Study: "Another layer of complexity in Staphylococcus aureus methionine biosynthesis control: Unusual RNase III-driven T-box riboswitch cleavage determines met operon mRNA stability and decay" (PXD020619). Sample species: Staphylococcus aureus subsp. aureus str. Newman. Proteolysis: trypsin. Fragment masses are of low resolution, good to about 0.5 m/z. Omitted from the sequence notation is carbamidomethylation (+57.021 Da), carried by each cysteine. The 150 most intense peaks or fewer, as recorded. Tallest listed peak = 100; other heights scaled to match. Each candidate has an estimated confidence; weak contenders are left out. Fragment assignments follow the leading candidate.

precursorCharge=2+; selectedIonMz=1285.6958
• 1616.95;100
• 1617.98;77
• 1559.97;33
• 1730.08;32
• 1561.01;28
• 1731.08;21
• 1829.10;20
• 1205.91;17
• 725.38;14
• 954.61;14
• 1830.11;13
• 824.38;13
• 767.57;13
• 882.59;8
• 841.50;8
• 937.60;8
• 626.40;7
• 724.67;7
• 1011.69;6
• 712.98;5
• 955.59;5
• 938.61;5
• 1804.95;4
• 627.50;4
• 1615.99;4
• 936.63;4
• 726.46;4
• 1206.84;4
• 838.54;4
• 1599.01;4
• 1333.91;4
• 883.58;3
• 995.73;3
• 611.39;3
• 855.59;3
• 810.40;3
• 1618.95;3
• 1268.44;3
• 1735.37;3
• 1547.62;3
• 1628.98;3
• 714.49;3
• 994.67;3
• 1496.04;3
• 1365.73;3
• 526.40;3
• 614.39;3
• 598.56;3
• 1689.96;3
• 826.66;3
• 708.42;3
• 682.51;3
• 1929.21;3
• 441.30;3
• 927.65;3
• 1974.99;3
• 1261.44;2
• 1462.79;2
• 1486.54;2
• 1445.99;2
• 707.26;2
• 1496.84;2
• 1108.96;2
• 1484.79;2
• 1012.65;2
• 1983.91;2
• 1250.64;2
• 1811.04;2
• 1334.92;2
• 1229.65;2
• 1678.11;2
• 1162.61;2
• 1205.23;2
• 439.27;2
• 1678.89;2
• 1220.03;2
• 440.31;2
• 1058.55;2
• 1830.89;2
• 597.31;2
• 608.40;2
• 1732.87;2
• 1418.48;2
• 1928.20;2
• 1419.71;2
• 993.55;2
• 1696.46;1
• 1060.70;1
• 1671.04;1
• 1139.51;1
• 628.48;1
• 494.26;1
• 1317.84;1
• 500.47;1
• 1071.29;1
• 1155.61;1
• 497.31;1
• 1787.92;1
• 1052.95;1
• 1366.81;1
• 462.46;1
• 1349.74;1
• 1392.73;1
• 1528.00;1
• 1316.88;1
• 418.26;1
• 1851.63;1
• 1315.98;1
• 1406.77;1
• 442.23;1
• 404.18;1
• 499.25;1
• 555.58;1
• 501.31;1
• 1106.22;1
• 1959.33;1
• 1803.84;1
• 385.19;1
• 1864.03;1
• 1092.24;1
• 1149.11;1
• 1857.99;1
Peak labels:
y4 526.40
b5-NH3 626.40
a6 714.49
b6-NH3 725.38
b6-NH3 isotope 726.46
y7 767.57
b7-NH3 824.38
b7 841.50
y8 882.59
y8 isotope 883.58
b8-H2O 936.63
b8-NH3 937.60
b8-NH3 isotope 938.61
b8 954.61
b8 isotope 955.59
b9-NH3 994.67
y9 995.73
b9 1011.69
b9 isotope 1012.65
y11 1205.91
y11 isotope 1206.84
y12 1333.91
y12 isotope 1334.92
b12 1365.73
b12 isotope 1366.81
b13 1462.79
y14 1559.97
y14 isotope 1561.01
y15-H2O 1599.01
y15 1616.95
y15 isotope 1617.98
y16 1730.08
y16 isotope 1731.08
y17-H2O 1811.04
y17 1829.10
y17 isotope 1830.11
Possible identities:
- QNVDWVVIGPEQPLIDGLADILR(+10) 99%
Mods: a heavy SILAC label on R23
Elemental formula: C110[13C]6H186N26[15N]4O35
Theoretical neutral mass: 2569.3780 Da
Precursor mass error: -0.4 ppm
Explained intensity: 75%
Bond coverage: 11 of 22
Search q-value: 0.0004
Protein match: Phosphoribosylamine--glycine ligase (purD, P65895)
Protein positions: 62-84
Organism: Staphylococcus aureus
Order not shown by the fragments: Q1-V6, P10-E11, G17-A19, D20-R23